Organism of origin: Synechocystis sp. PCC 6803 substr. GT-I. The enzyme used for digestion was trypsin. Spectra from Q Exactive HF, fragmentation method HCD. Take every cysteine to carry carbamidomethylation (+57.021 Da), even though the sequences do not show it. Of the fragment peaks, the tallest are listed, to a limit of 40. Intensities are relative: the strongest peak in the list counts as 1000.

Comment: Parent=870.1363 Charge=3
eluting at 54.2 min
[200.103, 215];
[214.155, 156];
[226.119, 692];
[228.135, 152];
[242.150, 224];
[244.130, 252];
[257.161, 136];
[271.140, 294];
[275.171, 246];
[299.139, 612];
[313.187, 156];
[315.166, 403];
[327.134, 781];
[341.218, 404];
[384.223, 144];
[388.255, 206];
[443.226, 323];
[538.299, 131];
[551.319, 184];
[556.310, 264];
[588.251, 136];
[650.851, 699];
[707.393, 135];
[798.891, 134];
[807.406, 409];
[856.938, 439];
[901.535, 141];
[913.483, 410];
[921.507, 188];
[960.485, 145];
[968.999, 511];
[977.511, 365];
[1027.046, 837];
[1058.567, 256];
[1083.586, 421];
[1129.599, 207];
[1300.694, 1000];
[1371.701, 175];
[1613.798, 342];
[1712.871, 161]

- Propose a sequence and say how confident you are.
  ATAAQIVQLVNQNQAHLQEYLQK
Conf.: near certain, 99%

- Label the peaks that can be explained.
  internal-AQ	200.103
internal-QI-CO	214.155
b3-H2O	226.119
internal-VQ	228.135
internal-QI	242.150
b3	244.130
y2-H2O	257.161
internal-AAQ	271.140
y2	275.171
internal-AQI	313.187
b4	315.166
internal-QIV	341.218
internal-AAQI	384.223
y3	388.255
b5	443.226
b6-H2O	538.299
y4	551.319
b6	556.310
y13-NH3^2+	798.891
y13^2+	807.406
y14^2+	856.938
y15^2+	913.483
y7	921.507
y16-NH3^2+	968.999
y16^2+	977.511
y17^2+	1027.046
y8	1058.567
y18^2+	1083.586
y9	1129.599
y11	1371.701
y13	1613.798
y14	1712.871

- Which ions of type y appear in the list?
  y2, y3, y4, y7, y8, y9, y11, y13, y14, y15, y16, y17 and y18.

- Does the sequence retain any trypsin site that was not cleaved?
  Missed sites: 0.